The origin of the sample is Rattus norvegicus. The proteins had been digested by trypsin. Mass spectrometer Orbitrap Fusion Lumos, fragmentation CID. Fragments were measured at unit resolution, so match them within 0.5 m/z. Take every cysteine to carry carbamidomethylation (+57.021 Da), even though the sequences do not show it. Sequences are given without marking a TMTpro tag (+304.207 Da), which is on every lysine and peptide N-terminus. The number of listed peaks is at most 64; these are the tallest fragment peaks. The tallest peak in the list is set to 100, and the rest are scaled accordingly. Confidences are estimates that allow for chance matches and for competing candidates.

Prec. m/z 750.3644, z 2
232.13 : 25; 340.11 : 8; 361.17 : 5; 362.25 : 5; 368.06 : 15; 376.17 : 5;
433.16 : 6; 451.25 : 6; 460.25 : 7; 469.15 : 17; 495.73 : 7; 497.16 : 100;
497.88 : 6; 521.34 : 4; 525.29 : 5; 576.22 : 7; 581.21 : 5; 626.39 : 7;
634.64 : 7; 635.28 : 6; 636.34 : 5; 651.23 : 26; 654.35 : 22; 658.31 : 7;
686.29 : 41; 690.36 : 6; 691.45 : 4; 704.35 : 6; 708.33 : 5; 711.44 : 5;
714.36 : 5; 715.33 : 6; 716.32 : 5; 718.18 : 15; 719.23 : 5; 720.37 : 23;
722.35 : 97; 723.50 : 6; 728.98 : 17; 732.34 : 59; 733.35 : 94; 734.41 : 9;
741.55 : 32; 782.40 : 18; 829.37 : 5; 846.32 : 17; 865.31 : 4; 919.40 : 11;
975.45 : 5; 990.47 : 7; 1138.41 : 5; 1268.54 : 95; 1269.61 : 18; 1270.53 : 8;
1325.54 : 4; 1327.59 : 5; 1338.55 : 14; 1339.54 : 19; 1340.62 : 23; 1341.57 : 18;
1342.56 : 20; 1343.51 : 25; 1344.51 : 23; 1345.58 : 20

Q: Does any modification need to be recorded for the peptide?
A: No modifications to list.

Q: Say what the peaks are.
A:
- 232.13: y2
- 581.21: y5
- 718.18: y6
- 846.32: y7
- 975.45: y8
- 1138.41: y9
- 362.25: b1
- 525.29: b2
- 654.35: b3
- 782.40: b4
- 919.40: b5
- 460.25: b5++
- 990.47: b6
- 495.73: b6++
- 1268.54: b8
- 1325.54: b9
- 829.37: y7-NH3
- 497.16: a2
- 626.39: a3
- 741.55: precursor-H2O++
- 719.23: y6 13C
- 1269.61: b8 13C

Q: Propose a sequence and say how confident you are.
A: GYEQHAYDGR, firm, 99%

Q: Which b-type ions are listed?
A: b1, b2, b3, b4, b5, b6, b8 and b9.

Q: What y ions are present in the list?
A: y2, y5, y6, y7, y8 and y9.